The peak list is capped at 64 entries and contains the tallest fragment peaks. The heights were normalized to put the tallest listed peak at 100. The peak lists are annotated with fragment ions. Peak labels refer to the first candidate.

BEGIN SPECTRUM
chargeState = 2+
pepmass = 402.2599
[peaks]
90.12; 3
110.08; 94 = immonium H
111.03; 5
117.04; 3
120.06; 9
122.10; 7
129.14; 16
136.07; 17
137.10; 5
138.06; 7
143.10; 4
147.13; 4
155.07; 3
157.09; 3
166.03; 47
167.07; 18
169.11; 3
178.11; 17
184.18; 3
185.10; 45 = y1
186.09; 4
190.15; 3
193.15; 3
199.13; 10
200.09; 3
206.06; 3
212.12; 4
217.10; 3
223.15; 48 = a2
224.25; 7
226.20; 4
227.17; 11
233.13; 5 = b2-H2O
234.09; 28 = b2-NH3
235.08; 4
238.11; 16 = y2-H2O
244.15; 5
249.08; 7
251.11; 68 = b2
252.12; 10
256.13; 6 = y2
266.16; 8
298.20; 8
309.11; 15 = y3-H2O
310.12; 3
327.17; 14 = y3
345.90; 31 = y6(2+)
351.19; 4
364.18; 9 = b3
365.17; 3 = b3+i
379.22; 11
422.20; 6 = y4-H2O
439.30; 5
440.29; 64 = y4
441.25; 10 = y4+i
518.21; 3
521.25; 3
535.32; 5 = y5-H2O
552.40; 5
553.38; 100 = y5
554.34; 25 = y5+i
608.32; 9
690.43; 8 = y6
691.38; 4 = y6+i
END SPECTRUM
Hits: {"IHLLAAR[Label:13C(6)15N(4)]": "99%"}
Mods: a heavy SILAC label on R7 | Chemical formula: C30[13C]6H64N8[15N]4O8 | Precursor error: -0.0 ppm | Share of listed intensity explained: 66% | From protein: Extended synaptotagmin-1 (ESYT1, Q9BSJ8) | Protein positions: 333-339

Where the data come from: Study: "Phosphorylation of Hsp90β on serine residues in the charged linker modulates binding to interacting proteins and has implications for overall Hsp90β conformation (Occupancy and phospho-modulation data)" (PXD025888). This one is from Homo sapiens. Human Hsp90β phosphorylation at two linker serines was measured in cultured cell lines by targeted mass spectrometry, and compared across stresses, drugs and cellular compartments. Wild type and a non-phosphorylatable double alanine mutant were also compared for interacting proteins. Data were collected on Orbitrap Fusion. Fragment m/z values are accurate only to about 0.5.